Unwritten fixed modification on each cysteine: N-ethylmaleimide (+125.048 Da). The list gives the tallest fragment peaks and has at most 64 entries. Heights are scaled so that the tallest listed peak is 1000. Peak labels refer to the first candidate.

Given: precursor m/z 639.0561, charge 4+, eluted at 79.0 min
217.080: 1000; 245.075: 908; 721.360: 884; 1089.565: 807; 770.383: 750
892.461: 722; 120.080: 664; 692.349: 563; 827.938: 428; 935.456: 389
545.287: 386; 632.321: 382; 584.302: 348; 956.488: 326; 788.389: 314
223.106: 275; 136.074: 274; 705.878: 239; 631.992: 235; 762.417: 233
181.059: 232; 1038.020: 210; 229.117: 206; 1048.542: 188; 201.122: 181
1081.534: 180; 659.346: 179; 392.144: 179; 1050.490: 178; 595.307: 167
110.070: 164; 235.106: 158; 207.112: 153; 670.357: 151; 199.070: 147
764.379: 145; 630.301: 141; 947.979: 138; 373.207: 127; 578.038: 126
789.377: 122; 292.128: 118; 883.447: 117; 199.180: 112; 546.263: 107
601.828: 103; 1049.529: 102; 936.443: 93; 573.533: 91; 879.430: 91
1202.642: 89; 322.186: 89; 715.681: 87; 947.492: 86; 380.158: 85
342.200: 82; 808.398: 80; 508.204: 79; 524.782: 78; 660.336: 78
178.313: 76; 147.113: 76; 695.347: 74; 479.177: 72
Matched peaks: 147.113: y1; 373.207: y3; 584.302: y5; 721.360: y6; 808.398: y7; 879.430: y8; 1089.565: y10; 545.287: y10²⁺; 1202.642: y11; 601.828: y11²⁺; 670.357: y12²⁺; 705.878: y13²⁺; 762.417: y14²⁺; 827.938: y15²⁺; 892.461: y16²⁺; 595.307: y16³⁺; 956.488: y17²⁺; 1038.020: y18²⁺; 692.349: y18³⁺; 1081.534: y19²⁺; 770.383: y20³⁺; 578.038: y20⁴⁺; 245.075: b2; 392.144: b3; 479.177: b4; 883.447: y16-H2O²⁺; 947.979: y17-NH3²⁺; 217.080: a2; 207.112: internal FS-CO; 235.106: internal FS; 292.128: internal YQ; 322.186: internal IAH; 508.204: internal SYQE; 110.070: immonium H; 120.080: immonium F; 136.074: immonium Y
Leading candidate: DEFSYQEMIAHLPLASHPNPEK, 0.99
PTMs: none
Theoretical neutral mass: 2552.2006 Da
Mass error: -2.1 ppm
Matched intensity: 71%
Cleavages seen: 17 of 21
Observed mass: 2552.195 Da

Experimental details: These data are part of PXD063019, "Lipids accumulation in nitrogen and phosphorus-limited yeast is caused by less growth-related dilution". Organisms in this study: Yarrowia lipolytica and Rhodotorula toruloides. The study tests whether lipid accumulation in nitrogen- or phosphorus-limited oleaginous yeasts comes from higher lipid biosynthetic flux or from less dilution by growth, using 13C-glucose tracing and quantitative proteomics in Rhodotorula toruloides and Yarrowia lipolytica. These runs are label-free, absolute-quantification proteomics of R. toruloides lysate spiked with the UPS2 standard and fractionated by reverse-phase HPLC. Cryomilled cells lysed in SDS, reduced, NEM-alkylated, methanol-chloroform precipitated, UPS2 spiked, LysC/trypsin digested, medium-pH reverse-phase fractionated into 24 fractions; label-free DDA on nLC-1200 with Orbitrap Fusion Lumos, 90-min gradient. Experimental condition: strain: IFO0880; material: cells; method: label-free data-dependent acquisition, Orbitrap Fusion Lumos. The proteins underwent trypsin digestion. Fragmentation technique: HCD.